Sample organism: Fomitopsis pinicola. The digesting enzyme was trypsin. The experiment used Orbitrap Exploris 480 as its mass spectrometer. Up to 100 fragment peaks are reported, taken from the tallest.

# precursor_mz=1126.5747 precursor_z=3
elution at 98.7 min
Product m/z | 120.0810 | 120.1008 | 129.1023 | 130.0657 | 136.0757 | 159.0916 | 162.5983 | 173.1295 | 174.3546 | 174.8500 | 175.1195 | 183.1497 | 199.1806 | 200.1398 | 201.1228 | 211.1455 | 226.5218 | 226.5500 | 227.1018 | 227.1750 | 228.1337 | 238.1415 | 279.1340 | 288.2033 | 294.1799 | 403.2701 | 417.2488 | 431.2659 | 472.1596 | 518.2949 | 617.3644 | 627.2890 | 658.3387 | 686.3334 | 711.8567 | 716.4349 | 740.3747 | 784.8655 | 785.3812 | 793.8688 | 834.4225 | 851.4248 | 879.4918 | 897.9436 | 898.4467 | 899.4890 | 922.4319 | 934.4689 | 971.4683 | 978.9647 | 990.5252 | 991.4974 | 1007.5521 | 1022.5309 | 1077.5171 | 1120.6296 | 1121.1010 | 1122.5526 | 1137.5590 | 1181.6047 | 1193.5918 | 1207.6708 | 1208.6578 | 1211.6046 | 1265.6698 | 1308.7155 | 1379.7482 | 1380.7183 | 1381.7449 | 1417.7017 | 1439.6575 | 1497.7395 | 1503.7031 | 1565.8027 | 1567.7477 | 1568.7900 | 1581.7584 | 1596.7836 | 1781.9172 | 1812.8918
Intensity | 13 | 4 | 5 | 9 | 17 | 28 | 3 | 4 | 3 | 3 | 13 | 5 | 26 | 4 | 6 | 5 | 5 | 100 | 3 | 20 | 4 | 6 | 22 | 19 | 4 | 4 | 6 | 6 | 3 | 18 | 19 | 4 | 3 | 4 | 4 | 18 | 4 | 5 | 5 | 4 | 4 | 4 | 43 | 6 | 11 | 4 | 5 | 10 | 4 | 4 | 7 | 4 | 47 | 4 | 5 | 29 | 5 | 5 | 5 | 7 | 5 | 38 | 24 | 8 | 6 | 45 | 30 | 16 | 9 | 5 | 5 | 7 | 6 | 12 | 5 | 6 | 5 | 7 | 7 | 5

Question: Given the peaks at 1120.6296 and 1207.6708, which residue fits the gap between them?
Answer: That is a gap of 87.0412, so it matches serine (S) (residue mass 87.0320).

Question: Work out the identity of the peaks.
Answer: y8 at 1007.5521, y11 at 1308.7155, y7 at 879.4918, y10 at 1207.6708, y12 at 1379.7482, y9 at 1120.6296, imm W at 159.0916, a2 at 199.1806, b2 at 227.1750, y5 at 617.3644, y2 at 288.2033, y6 at 716.4349, y4 at 518.2949, imm Y at 136.0757, imm F at 120.0810, y1 at 175.1195, y13 at 1565.8027, b16-NH3^2 at 898.4467, b8 at 934.4689, y15 at 1781.9172, y8-NH3 at 990.5252, b14 at 1596.7836, b13 at 1497.7395, int(TV) at 201.1228, b4 at 431.2659, y3 at 417.2488, b16-H2O^2 at 897.9436, y24^2 at 1417.7017, b16 at 1812.8918, y27-NH3^2 at 1567.7477, b19-NH3^2 at 1077.5171, a4 at 403.2701, b13-H2O^2 at 740.3747, y17^2 at 991.4974, int(TV-CO) at 173.1295, int(EP) at 227.1018

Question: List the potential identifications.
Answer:
- IIFGLM[Oxidation]NEPHDLTVSEWATSLQYVVTELR [99%]

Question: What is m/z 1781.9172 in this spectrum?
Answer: m/z 1781.9172: y15, the last 15 residues (SEWATSLQYVVTELR), charge 1+.

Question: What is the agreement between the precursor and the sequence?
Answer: Expected m/z 1126.5744; deviation +0.3 ppm.

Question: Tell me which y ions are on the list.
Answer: y1, y2, y3, y4, y5, y6, y7, y8, y9, y10, y11, y12, y13, y15, y17 and y24.